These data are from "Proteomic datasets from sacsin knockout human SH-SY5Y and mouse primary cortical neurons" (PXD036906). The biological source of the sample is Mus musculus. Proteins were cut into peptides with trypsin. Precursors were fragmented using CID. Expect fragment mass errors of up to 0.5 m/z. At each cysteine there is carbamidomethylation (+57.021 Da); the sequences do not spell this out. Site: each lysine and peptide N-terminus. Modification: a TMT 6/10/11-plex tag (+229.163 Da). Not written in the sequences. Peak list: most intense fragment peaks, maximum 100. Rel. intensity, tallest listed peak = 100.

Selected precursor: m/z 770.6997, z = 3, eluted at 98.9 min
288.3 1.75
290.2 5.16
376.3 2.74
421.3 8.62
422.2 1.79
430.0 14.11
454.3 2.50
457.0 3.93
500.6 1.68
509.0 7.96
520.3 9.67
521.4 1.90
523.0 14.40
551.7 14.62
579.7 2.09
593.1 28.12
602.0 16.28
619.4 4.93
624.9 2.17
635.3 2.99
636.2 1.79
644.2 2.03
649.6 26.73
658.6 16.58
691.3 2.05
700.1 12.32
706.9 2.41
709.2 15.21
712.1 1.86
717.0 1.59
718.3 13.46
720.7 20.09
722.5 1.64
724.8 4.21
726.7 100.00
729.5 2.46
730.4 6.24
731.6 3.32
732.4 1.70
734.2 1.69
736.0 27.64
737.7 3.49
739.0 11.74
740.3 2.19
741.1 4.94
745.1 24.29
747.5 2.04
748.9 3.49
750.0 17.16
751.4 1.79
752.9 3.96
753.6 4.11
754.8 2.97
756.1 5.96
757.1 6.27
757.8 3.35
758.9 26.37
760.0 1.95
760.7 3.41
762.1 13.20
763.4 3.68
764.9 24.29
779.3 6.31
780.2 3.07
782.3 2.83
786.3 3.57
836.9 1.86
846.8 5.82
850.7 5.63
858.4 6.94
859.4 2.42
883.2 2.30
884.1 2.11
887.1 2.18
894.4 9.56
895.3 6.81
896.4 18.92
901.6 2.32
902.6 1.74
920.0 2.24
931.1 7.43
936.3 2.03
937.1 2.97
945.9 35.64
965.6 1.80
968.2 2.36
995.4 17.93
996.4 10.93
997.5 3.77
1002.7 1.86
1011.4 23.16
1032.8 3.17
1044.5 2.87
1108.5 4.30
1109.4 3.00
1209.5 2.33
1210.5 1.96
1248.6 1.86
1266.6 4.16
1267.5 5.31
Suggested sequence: SHFEQWGTLTDCVVMRD
Estimated confidence: confident
Mods: only the fixed ones
Theoretical neutral mass: 2309.0772 Da
Mass error: +0.0 ppm
Explained intensity: 56%
Backbone bonds with an ion: 13 of 16
Protein: Heterogeneous nuclear ribonucleoprotein A1 (Hnrnpa1, P49312)
Position in protein: 32-48
Organism: Mus musculus
Order not fixed by the main ion series: S1-H2, F3-E4, R16-D17
Labelled peaks: 290.2 (y2); 421.3 (y3); 422.2 (y3 13C); 430.0 (b5 2+); 454.3 (b2); 520.3 (y4); 521.4 (y4 13C); 523.0 (b6 2+); 551.7 (b7 2+); 602.0 (b8 2+); 619.4 (y5); 649.6 (b9-H2O 2+); 658.6 (b9 2+); 700.1 (b10-H2O 2+); 709.2 (b10 2+); 726.7 (y12 2+ or b16 3+); 730.4 (b4); 764.9 (prec-H2O 3+); 779.3 (y6); 780.2 (y6 13C); 858.4 (b5); 859.4 (b5 13C); 894.4 (y7); 895.3 (y7 13C); 896.4 (b13 2+); 945.9 (b14 2+); 995.4 (y8); 996.4 (y8 13C); 1011.4 (b15 2+); 1044.5 (b6); 1108.5 (y9); 1109.4 (y9 13C); 1209.5 (y10); 1210.5 (y10 13C); 1266.6 (y11)